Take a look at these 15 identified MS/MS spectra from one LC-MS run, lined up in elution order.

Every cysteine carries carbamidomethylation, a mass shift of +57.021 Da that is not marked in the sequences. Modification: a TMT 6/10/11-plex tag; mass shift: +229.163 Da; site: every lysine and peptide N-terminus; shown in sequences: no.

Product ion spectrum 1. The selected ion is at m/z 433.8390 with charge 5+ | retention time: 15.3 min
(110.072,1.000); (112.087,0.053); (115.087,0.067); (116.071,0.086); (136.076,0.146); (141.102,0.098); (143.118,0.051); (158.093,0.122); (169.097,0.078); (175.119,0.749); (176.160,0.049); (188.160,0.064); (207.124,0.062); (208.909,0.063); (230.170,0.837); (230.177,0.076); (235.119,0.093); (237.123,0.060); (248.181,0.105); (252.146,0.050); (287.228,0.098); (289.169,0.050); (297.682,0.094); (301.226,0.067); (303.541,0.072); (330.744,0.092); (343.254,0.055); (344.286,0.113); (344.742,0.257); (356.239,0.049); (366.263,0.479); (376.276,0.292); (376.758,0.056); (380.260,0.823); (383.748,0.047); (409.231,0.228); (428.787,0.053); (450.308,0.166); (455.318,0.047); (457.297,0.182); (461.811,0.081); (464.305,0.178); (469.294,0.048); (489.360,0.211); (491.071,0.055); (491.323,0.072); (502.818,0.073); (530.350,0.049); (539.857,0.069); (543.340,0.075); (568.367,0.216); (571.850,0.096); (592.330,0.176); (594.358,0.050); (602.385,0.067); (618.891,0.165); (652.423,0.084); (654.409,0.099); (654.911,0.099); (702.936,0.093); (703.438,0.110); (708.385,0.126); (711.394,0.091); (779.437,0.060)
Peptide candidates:
#1 INHANHTGSNHTYLK (confidence 99%)
Explained intensity: 32%
Peak identities: 110.072 H immonium, 230.170 tag ion, 376.276 y1+, 489.360 y2+, 457.297 b2+, 136.076 Y immonium, 297.682 b3++, 652.423 y3+, 779.437 b5+, 343.254 b1+, 289.169 b3-NH3++, 594.358 b3+

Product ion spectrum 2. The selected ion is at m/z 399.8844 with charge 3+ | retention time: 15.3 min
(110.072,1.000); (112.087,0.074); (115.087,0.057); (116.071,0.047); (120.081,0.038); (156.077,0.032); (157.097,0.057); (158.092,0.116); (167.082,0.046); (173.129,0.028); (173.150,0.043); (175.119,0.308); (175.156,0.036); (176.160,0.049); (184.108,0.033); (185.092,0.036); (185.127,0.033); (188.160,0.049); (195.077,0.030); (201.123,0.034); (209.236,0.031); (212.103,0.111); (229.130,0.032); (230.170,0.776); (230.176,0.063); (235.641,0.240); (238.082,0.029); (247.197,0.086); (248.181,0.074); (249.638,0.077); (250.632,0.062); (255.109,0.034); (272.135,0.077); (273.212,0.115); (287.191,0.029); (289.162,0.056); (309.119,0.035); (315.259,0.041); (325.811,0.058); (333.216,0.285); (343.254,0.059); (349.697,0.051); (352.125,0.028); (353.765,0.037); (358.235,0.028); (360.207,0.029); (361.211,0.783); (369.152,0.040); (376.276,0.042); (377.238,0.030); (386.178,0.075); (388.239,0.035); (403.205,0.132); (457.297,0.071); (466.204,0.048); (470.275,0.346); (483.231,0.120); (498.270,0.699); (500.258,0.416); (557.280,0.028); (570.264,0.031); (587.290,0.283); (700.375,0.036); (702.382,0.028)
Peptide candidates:
#1 MHISPNNR (confidence 99%)
Explained intensity: 78%
Peak identities: 110.072 H immonium, 361.211 b1+, 230.170 tag ion, 498.270 b2+, 500.258 y4+, 470.275 a2+, 175.119 y1+, 333.216 a1+, 587.290 y5+, 403.205 y3+, 483.231 y4-NH3+, 158.092 y1-NH3+, 212.103 int PN, 249.638 b2++, 272.135 y2-NH3+, 386.178 y3-NH3+, 112.087 R-NH3 immonium, 250.632 y4++, 157.097 int SP-CO, 289.162 y2+, 349.697 b4++, 167.082 int SP-H2O, 185.092 int SP, 700.375 y6+, 201.123 int IS, 184.108 int PN-CO, 570.264 y5-NH3+, 173.129 int IS-CO

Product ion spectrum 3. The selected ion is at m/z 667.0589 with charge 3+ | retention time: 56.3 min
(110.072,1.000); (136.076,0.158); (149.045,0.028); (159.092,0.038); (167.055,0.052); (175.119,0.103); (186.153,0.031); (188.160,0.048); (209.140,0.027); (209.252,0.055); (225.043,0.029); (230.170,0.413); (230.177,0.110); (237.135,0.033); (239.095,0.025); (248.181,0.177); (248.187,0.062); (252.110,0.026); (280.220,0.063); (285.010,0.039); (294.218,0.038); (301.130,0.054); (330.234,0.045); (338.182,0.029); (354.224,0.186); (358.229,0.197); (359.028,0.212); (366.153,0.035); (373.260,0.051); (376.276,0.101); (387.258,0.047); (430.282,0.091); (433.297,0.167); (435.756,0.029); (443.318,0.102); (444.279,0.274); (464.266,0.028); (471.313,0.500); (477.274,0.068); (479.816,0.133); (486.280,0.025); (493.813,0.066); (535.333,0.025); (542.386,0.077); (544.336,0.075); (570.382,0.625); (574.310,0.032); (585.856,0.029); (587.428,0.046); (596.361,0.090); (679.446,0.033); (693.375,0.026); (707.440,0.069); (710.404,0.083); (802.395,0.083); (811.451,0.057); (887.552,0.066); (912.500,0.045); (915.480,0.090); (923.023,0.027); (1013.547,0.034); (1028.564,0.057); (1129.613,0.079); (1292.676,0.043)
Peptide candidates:
#1 KWNVTTTNYGK (confidence 99%)
Explained intensity: 28%
Peak identities: 230.170 tag ion, 444.279 b3++, 433.297 y2+, 136.076 Y immonium, 376.276 y1+, 596.361 y3+, 710.404 y4+, 544.336 b5++, 493.813 b4++, 887.552 b3+, 811.451 y5+, 387.258 b2++, 587.428 b1+, 912.500 y6+, 159.092 W immonium, 294.218 b1++, 1013.547 y7+, 585.856 b6-H2O++, 693.375 y4-NH3+, 535.333 b5-H2O++
Likely also present: GAIVHYTILNNHVYR (3+, m/z 667.04): 175.119 y1+, 338.182 y2+, 358.229 b2+, 471.313 b3+, 570.382 b4+, 574.310 y4+, 707.440 b5+, 802.395 y6+, 915.480 y7+, 1028.564 y8+, 1129.613 y9+, 1292.676 y10+

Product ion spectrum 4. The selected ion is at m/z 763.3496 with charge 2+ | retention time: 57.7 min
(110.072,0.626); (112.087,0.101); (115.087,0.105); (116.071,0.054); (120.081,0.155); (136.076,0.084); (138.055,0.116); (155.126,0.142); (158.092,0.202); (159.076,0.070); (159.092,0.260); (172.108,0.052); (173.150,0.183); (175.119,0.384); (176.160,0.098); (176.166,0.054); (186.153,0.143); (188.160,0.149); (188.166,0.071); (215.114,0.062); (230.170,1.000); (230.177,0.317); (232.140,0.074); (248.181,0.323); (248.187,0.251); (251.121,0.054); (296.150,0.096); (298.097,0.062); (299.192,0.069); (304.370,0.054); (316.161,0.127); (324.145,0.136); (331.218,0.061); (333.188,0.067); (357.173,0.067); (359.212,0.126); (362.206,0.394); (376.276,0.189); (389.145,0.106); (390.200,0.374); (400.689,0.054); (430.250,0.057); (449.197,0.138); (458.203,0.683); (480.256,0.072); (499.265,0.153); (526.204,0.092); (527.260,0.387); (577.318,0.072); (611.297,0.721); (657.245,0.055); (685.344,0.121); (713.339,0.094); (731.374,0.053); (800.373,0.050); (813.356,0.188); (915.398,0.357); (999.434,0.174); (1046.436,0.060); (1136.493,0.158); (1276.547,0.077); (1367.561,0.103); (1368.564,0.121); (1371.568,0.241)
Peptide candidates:
#1 CHWSDMFTGR (confidence 99%)
Explained intensity: 68%
Peak identities: 230.170 tag ion, 611.297 y5+, 458.203 b5++, 110.072 H immonium, 362.206 a1+, 527.260 b2+, 175.119 y1+, 390.200 b1+, 915.398 b5+, 159.092 W immonium, 158.092 y1-NH3+, 813.356 y7+, 999.434 y8+, 1136.493 y9+, 120.081 F immonium, 499.265 a2+, 449.197 b5-H2O++, 324.145 int HW, 316.161 y3-NH3+, 685.344 a3+, 389.145 int WSD, 112.087 R-NH3 immonium, 296.150 int HW-CO, 713.339 b3+, 526.204 int HWSD, 1276.547 b8-H2O+, 232.140 y2+, 480.256 y4+, 159.076 int TG, 333.188 y3+, 215.114 y2-NH3+, 1046.436 b6+, 800.373 b4+

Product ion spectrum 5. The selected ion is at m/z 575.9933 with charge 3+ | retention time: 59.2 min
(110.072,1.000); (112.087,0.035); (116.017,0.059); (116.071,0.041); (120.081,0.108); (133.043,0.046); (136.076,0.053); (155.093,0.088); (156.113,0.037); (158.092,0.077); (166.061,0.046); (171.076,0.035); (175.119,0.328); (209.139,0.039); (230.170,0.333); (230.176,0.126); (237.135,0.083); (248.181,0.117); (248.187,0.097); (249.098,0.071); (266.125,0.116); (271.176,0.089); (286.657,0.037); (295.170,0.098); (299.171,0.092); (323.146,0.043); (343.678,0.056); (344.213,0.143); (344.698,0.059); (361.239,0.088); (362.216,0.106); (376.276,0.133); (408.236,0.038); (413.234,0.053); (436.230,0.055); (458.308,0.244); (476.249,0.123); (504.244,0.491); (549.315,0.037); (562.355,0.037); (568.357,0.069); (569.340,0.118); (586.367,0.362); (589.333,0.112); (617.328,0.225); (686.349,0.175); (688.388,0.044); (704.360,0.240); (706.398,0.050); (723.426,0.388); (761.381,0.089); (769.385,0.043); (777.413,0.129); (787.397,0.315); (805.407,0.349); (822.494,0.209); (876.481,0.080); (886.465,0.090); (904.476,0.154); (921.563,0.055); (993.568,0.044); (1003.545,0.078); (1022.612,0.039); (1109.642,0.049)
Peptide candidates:
#1 NCISTVVHQGLIR (confidence 99%)
Explained intensity: 79%
Peak identities: 110.072 H immonium, 504.244 b2+, 723.426 y6+, 586.367 y5+, 805.407 b5+, 230.170 tag ion, 175.119 y1+, 787.397 b5-H2O+, 458.308 y4+, 704.360 b4+, 617.328 b3+, 822.494 y7+, 686.349 b4-H2O+, 904.476 b6+, 344.213 b1+, 777.413 a5+, 476.249 a2+, 569.340 y5-NH3+, 266.125 int HQ, 589.333 a3+, 362.216 y6++, 299.171 int QGL, 886.465 b6-H2O+, 271.176 y2-NH3+, 237.135 int VH, 876.481 a6+, 1003.545 b7+, 158.092 y1-NH3+, 436.230 int HQGL, 921.563 y8+, 706.398 y6-NH3+, 1109.642 y10+, 133.043 C(cam) immonium, 323.146 int HQG, 1022.612 y9+, 209.139 int VH-CO, 112.087 R-NH3 immonium

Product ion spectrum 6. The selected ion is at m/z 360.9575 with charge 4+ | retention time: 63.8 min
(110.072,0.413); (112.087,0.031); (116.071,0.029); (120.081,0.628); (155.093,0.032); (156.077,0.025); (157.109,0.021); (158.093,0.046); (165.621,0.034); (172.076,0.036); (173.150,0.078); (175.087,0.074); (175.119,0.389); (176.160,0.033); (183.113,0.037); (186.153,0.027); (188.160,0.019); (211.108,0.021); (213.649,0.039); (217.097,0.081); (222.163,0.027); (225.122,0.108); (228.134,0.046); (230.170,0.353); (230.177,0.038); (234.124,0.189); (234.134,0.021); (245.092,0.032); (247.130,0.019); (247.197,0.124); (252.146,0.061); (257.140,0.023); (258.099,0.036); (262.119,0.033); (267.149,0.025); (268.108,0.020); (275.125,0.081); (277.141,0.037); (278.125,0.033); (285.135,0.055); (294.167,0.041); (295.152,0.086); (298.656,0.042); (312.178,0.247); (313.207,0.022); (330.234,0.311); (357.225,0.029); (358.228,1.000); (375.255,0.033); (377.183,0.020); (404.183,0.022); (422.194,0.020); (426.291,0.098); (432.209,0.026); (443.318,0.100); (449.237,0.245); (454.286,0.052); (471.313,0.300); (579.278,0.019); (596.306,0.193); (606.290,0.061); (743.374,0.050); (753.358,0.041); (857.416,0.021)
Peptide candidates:
#1 QILNFFHHR (confidence 99%)
Explained intensity: 79%
Peak identities: 358.228 b1+, 120.081 F immonium, 110.072 H immonium, 175.119 y1+, 230.170 tag ion, 330.234 a1+, 471.313 b2+, 312.178 y2+, 449.237 y3+, 596.306 y4+, 234.124 int NF-CO, 225.122 y3++, 443.318 a2+, 295.152 y2-NH3+, 275.125 int HH, 285.135 int FH, 454.286 b2-NH3+, 743.374 y5+, 228.134 int LN, 158.093 y1-NH3+, 298.656 y4++, 294.167 y2-H2O+, 262.119 int NF, 112.087 R-NH3 immonium, 432.209 y3-NH3+, 257.140 int FH-CO, 857.416 y6+, 157.109 y1-H2O+, 422.194 int FHH, 579.278 y4-NH3+, 247.130 int HH-CO

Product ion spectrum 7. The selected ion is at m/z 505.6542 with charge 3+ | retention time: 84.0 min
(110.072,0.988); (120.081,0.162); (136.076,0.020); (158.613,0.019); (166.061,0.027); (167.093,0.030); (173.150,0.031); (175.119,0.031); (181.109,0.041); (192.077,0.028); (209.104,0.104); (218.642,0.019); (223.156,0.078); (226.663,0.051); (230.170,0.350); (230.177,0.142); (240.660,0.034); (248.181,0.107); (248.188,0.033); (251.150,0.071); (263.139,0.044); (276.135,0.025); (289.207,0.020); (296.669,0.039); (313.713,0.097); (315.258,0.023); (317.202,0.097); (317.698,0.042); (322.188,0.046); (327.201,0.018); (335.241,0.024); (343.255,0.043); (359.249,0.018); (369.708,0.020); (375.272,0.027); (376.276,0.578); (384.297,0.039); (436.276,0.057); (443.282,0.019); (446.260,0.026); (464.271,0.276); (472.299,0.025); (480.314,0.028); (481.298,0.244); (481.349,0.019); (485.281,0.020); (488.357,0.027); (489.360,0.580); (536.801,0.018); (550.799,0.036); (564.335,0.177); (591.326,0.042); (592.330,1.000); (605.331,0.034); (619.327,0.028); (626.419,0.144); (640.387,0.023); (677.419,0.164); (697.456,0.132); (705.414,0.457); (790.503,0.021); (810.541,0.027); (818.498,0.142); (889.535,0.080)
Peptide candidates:
#1 SFQIIAHLK (confidence 99%)
Explained intensity: 80%
Peak identities: 592.330 b3+, 110.072 H immonium, 489.360 y2+, 376.276 y1+, 705.414 b4+, 230.170 tag ion, 464.271 b2+, 564.335 a3+, 677.419 a4+, 120.081 F immonium, 626.419 y3+, 818.498 b5+, 697.456 y4+, 209.104 int AH, 313.713 y3++, 317.202 b1+, 889.535 b6+, 223.156 int HL-CO, 251.150 int HL, 436.276 a2+, 322.188 int IAH, 181.109 int AH-CO, 810.541 y5+, 446.260 b2-H2O+, 276.135 int FQ, 790.503 a5+, 289.207 a1+, 359.249 y1-NH3+

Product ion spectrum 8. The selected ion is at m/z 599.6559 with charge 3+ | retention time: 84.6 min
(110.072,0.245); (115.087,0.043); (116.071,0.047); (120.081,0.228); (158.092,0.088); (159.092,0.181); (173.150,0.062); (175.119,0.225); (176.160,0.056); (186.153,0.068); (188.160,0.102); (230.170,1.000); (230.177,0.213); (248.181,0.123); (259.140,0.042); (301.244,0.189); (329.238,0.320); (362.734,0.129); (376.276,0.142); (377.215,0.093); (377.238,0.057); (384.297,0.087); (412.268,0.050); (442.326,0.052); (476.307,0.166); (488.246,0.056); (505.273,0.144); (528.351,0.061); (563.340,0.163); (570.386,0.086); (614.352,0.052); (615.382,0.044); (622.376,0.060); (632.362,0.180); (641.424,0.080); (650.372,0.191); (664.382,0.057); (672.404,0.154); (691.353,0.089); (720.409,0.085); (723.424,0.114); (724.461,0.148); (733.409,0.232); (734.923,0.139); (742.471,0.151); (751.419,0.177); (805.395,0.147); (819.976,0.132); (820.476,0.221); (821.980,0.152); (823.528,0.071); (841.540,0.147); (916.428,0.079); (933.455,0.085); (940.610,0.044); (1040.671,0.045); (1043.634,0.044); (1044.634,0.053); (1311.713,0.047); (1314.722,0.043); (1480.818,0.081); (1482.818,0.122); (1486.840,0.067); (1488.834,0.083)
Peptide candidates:
#1 VFSSTLQNWQTTR (confidence 99%)
Explained intensity: 52%
Peak identities: 230.170 tag ion, 329.238 b1+, 733.409 b5-H2O+, 120.081 F immonium, 175.119 y1+, 650.372 b4+, 301.244 a1+, 159.092 W immonium, 632.362 b4-H2O+, 751.419 b5+, 476.307 b2+, 563.340 b3+, 805.395 y6+, 505.273 y4+, 723.424 a5+, 377.215 y3+, 691.353 y5+, 158.092 y1-NH3+, 933.455 y7+, 916.428 y7-NH3+, 622.376 a4+, 488.246 y4-NH3+, 259.140 y2-NH3+

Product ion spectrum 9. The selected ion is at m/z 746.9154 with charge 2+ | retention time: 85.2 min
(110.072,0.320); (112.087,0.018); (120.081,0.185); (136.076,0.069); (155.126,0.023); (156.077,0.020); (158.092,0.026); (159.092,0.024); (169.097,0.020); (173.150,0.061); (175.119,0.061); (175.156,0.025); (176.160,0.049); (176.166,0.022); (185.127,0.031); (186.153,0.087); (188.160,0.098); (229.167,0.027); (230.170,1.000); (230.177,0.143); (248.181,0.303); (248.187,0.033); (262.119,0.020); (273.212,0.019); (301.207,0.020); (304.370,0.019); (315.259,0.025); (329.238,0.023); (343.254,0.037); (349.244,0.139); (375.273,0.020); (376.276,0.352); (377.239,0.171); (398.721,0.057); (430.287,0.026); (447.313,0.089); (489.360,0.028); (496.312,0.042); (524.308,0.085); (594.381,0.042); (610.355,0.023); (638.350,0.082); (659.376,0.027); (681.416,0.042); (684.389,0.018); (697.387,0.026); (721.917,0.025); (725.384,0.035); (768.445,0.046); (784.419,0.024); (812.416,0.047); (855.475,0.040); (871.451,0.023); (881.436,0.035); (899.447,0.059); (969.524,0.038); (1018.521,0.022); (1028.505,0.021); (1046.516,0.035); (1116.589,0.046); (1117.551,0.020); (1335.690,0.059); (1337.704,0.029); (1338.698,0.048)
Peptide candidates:
#1 FFNSSSFAK (confidence 99%)
Explained intensity: 59%
Peak identities: 230.170 tag ion, 376.276 y1+, 120.081 F immonium, 377.239 b1+, 349.244 a1+, 447.313 y2+, 524.308 b2+, 638.350 b3+, 899.447 b6+, 812.416 b5+, 1116.589 y8+, 768.445 y5+, 681.416 y4+, 594.381 y3+, 496.312 a2+, 855.475 y6+, 969.524 y7+, 881.436 b6-H2O+, 725.384 b4+, 1046.516 b7+, 697.387 a4+, 430.287 y2-NH3+, 784.419 a5+, 610.355 a3+, 871.451 a6+, 1018.521 a7+, 1028.505 b7-H2O+, 1117.551 b8+

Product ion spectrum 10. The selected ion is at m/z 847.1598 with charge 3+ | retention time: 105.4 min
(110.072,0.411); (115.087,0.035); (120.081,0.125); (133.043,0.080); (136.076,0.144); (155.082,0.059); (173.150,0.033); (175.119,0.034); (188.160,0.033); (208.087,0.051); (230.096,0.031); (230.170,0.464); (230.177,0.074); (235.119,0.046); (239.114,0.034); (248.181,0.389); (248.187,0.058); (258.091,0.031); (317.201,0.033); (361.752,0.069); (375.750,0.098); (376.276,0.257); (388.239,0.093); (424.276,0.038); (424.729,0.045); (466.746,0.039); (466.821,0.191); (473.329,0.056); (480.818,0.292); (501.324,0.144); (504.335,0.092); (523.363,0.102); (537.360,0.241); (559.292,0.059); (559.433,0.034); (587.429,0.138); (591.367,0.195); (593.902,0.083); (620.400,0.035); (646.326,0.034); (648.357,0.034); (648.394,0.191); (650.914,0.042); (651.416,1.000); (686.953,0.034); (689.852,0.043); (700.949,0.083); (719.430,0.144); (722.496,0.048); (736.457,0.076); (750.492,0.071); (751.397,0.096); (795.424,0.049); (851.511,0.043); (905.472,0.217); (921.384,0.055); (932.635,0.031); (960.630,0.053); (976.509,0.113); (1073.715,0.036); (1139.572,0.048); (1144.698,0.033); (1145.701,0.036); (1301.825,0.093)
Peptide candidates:
#1 KYPLLLDVYAGPCSQK (confidence 99%)
Explained intensity: 59%
Peak identities: 651.416 b7++, 230.170 tag ion, 480.818 b4++, 376.276 y1+, 537.360 b5++, 905.472 y6+, 591.367 y3+, 136.076 Y immonium, 587.429 b1+, 976.509 y7+, 375.750 b2++, 751.397 y4+, 1301.825 b7+, 504.335 y2+, 700.949 b8++, 593.902 b6++, 133.043 C(cam) immonium, 750.492 b2+, 155.082 int GP, 960.630 b4+, 1139.572 y8+, 722.496 a2+, 424.729 y5++, 424.276 b3++, 1073.715 b5+, 559.433 a1+, 230.096 int PC-CO, 258.091 int PC, 932.635 a4+

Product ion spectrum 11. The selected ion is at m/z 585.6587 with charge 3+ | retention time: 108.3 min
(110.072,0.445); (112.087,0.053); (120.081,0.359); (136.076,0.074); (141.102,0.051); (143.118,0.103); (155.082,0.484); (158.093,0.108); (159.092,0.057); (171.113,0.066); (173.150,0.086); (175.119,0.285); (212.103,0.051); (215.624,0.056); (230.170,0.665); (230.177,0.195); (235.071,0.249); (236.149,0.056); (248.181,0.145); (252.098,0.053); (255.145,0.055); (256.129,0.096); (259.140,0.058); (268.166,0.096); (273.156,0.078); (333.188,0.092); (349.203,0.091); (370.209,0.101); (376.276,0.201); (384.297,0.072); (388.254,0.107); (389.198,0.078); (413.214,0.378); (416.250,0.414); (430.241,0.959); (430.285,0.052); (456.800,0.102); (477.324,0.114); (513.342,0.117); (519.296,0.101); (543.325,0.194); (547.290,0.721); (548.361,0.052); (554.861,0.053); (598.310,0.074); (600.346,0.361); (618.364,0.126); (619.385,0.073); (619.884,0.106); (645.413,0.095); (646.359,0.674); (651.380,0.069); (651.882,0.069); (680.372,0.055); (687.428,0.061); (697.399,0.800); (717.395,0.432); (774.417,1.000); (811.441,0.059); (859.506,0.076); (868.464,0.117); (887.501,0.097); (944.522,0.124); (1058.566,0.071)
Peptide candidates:
#1 WMVAGLGNPGLPGTR (confidence 99%)
Explained intensity: 73%
Peak identities: 774.417 b5+, 430.241 y4+, 697.399 y7+, 547.290 b2+, 646.359 b3+, 230.170 tag ion, 155.082 int PG, 717.395 b4+, 416.250 b1+, 413.214 y4-NH3+, 600.346 y6+, 175.119 y1+, 543.325 y5+, 618.364 a3+, 944.522 b7+, 868.464 y9+, 158.093 y1-NH3+, 388.254 a1+, 143.118 int VA-CO, 519.296 a2+, 887.501 b6+, 256.129 int PGT, 268.166 int PGL, 333.188 y3+, 349.203 y7++, 859.506 a6+, 1058.566 b8+, 171.113 int VA, 811.441 y8+, 259.140 y2-NH3+, 159.092 W immonium, 215.624 y4++, 680.372 y7-NH3+, 112.087 R-NH3 immonium, 212.103 int NP

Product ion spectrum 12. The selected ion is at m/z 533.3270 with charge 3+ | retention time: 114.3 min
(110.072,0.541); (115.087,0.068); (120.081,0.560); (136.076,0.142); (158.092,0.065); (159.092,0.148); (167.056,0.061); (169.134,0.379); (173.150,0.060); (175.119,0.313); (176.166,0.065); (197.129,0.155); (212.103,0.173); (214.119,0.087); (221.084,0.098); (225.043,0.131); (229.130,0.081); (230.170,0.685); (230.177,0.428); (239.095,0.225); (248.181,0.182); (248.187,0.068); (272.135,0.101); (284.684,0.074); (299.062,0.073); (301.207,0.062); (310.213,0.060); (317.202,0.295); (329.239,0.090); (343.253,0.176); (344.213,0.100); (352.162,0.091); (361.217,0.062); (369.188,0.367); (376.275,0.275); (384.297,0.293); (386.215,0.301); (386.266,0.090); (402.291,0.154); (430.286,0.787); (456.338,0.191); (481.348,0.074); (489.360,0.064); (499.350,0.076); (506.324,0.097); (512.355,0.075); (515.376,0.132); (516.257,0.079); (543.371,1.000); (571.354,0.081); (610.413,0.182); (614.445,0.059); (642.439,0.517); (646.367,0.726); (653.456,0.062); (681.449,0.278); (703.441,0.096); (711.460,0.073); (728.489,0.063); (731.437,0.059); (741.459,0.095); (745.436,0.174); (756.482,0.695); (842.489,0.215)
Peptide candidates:
#1 SLLVNPVLFPNR (confidence 99%)
Explained intensity: 61%
Peak identities: 543.371 b3+, 430.286 b2+, 646.367 y5+, 756.482 b5+, 230.170 tag ion, 120.081 F immonium, 642.439 b4+, 169.134 int PV-CO, 369.188 y3-NH3+, 175.119 y1+, 386.215 y3+, 317.202 b1+, 842.489 y7+, 745.436 y6+, 212.103 int NP, 197.129 int PV, 402.291 a2+, 515.376 a3+, 272.135 y2-NH3+, 214.119 int VN, 516.257 y4-NH3+, 158.092 y1-NH3+, 728.489 a5+, 310.213 int PVL, 614.445 a4+

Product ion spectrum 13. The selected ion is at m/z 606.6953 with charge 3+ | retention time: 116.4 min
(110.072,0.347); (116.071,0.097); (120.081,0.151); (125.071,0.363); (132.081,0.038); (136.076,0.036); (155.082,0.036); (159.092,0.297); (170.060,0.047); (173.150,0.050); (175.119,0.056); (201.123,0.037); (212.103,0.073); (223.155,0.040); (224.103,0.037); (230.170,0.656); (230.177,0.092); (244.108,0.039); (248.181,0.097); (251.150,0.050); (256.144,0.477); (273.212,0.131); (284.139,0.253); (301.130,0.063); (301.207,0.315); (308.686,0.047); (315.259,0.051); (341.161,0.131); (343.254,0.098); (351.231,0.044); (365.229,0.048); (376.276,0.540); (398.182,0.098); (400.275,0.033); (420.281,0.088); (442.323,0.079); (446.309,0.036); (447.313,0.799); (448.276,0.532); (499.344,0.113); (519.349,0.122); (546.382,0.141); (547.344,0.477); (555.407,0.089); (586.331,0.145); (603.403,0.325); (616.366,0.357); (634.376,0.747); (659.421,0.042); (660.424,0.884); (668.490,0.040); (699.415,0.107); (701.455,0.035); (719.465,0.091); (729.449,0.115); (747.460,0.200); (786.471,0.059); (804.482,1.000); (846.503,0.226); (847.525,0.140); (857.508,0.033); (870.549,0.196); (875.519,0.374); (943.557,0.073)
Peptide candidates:
#1 AFVSLGAPWGGVAK (confidence 99%)
Explained intensity: 79%
Peak identities: 804.482 b6+, 660.424 y5+, 447.313 y2+, 634.376 b4+, 230.170 tag ion, 376.276 y1+, 448.276 b2+, 256.144 int PW-CO, 547.344 b3+, 875.519 b7+, 616.366 b4-H2O+, 603.403 y4+, 301.207 b1+, 159.092 W immonium, 284.139 int PW, 846.503 y6+, 747.460 b5+, 120.081 F immonium, 546.382 y3+, 847.525 a7+, 273.212 a1+, 341.161 int PWG, 519.349 a3+, 729.449 b5-H2O+, 398.182 int PWGG, 719.465 a5+, 420.281 a2+, 943.557 y7+, 301.130 int WGG, 786.471 b6-H2O+, 244.108 int WG, 201.123 int SL, 857.508 b7-H2O+

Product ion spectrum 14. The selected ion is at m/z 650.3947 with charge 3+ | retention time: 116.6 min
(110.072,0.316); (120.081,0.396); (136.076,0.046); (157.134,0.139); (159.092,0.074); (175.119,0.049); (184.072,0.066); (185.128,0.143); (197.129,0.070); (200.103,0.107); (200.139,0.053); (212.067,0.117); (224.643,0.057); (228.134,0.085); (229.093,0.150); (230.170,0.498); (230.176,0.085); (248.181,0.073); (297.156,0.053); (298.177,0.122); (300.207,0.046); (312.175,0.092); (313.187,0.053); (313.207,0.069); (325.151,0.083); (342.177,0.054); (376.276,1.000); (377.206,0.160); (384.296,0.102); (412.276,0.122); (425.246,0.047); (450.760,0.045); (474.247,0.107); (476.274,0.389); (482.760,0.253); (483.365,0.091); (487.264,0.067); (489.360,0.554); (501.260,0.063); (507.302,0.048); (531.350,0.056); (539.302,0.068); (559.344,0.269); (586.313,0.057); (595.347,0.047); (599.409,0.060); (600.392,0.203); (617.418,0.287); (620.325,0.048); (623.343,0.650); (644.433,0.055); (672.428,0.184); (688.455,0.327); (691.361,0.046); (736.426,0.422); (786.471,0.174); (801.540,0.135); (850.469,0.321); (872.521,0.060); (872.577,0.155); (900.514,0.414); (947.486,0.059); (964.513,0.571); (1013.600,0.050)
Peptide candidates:
#1 M[+15.9949]VFINNIALAQIK (confidence 99%)
Explained intensity: 76%
Peak identities: 376.276 y1+, 623.343 b3+, 964.513 b6+, 489.360 y2+, 230.170 tag ion, 736.426 b4+, 900.514 b6-CH4SO+, 120.081 F immonium, 476.274 b2+, 688.455 y4+, 850.469 b5+, 617.418 y3+, 559.344 b3-CH4SO+, 600.392 y3-NH3+, 672.428 b4-CH4SO+, 786.471 b5-CH4SO+, 377.206 b1+, 872.577 y6+, 229.093 int NN, 185.128 int IA, 157.134 int IA-CO, 801.540 y5+, 412.276 b2-CH4SO+, 200.103 int AQ, 228.134 int IN, 599.409 y3-H2O+, 947.486 b6-NH3+, 342.177 int INN, 313.187 int LAQ, 200.139 int IN-CO, 1013.600 b7-CH4SO+, 595.347 a3+

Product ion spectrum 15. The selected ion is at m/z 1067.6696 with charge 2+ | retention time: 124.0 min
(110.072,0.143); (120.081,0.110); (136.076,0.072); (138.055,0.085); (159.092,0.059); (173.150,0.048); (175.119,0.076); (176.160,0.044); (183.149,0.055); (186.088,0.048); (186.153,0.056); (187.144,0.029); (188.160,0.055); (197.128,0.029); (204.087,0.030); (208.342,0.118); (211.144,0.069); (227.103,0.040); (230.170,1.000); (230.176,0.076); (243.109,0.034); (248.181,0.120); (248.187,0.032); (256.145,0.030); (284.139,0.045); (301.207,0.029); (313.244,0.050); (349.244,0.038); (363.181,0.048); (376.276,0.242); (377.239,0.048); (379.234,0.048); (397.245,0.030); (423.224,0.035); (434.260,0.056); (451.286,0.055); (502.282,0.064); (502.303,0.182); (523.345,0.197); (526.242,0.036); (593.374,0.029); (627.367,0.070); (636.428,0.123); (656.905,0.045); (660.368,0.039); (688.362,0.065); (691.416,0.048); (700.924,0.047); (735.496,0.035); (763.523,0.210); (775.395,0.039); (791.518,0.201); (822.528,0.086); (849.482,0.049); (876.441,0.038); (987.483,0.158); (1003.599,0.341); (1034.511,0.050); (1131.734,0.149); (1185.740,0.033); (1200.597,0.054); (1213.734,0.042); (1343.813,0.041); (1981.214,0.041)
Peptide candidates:
#1 FGKPDPIVSVIFK (confidence 99%)
Explained intensity: 56%
Peak identities: 230.170 tag ion, 1003.599 b5+, 376.276 y1+, 763.523 a3+, 791.518 b3+, 523.345 y2+, 1131.734 y8+, 636.428 y3+, 120.081 F immonium, 822.528 y5+, 627.367 int GKPD, 434.260 b2+, 377.239 b1+, 691.416 b9-H2O++, 656.905 b8++, 1213.734 b7+, 1343.813 y10+, 349.244 a1+, 735.496 y4+, 423.224 int PDPI, 1185.740 a7+, 397.245 int PIVS

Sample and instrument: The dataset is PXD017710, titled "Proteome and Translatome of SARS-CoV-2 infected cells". This sample is of Homo sapiens origin. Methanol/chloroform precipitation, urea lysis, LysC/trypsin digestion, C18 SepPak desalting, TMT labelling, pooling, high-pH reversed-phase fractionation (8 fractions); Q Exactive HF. The digest was prepared with trypsin. The instrument was Q Exactive HF, and the fragmentation method was HCD.